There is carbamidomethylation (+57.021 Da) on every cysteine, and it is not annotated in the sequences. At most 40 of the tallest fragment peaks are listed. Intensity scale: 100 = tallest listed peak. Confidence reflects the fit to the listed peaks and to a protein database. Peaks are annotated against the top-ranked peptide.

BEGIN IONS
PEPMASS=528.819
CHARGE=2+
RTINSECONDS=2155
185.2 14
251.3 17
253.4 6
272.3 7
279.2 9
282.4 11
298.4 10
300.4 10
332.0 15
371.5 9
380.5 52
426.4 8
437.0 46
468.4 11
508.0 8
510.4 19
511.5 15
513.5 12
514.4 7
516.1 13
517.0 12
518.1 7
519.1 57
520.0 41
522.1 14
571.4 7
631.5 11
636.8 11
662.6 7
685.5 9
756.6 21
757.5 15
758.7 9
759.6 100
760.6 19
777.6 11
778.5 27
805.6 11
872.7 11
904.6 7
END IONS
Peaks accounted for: 426.4 = y3; 662.6 = y5; 332.0 = y5(2+); 759.6 = y6; 380.5 = y6(2+); 872.7 = y7; 437.0 = y7(2+); 185.2 = b2; 298.4 = b3; 631.5 = b6; 904.6 = b8; 760.6 = y6 iso1
Proposed sequence: ALLPHVLCK[+6.0201]
Estimated probability: 98%
Modifications: a heavy SILAC label on K9; Theoretical neutral mass: 1055.6257 Da; Share of listed intensity explained: 43%; Bond coverage: 5 of 8; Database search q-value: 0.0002; Organism: Homo sapiens

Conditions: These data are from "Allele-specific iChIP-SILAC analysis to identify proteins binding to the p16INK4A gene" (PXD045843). Sampled organism(s): Homo sapiens. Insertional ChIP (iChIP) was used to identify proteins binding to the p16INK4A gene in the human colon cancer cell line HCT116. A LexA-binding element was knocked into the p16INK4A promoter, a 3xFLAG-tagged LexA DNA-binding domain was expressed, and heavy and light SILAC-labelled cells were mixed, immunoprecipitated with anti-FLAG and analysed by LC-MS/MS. Sample conditions: strain: HCT116; material: cells; treatment: anti-FLAG immunoprecipitation (iChIP of p16INK4A locus). Protein cleavage by trypsin. Peptides were fragmented with CID and the spectra were recorded on LTQ Orbitrap Velos. MS2 resolution: low (0.5 m/z tolerance).